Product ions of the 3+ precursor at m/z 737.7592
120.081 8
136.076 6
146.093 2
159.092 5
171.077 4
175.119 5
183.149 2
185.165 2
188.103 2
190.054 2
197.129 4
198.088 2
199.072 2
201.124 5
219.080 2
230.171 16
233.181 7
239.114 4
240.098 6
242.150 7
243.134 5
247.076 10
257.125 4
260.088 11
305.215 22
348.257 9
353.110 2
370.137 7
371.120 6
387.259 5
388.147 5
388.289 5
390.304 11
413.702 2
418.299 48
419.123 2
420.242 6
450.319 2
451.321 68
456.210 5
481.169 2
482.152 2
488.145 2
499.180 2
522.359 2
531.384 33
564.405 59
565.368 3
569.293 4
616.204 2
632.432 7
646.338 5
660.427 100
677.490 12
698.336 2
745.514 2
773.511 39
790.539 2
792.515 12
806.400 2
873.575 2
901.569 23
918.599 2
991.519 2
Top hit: (tmtpro)-ILELQQSGDMDILK(tmtpro) [99%]
Mods: a TMTpro tag on the N-terminus and a TMTpro tag on K14 | Formula: C85[13C]14H169N19[15N]4O30S | Calculated monoisotopic mass: 2210.2478 Da | Mass error: +3.6 ppm | Backbone bonds with an ion: 9 of 13 | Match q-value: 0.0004 | Protein match: Glutamate receptor ionotropic, delta-2 (Grid2, Q63226) | Location: 788-801 | Taxon: Rattus norvegicus | Stretches of unproven order: Q6-M10
Peak identities: 219.080 [int DM-28], 242.150 [int LQ], 243.134 [int LE], 247.076 [int DM], 257.125 [int QQ], 260.088 [int SGD], 305.215 [cleaved tag], 388.147 [int QSGD], 390.304 [a1], 418.299 [b1], 419.123 [int GDMD], 451.321 [y1], 531.384 [b2], 564.405 [y2], 632.432 [a3], 660.427 [b3], 677.490 [y3], 745.514 [a4], 773.511 [b4], 792.515 [y4], 873.575 [a5], 901.569 [b5]

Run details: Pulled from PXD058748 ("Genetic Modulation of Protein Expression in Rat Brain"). Sample origin: Rattus norvegicus. Sample details: material: whole brain. Enzyme used for proteolysis: trypsin. The instrument was Orbitrap Fusion, and the fragmentation method was HCD.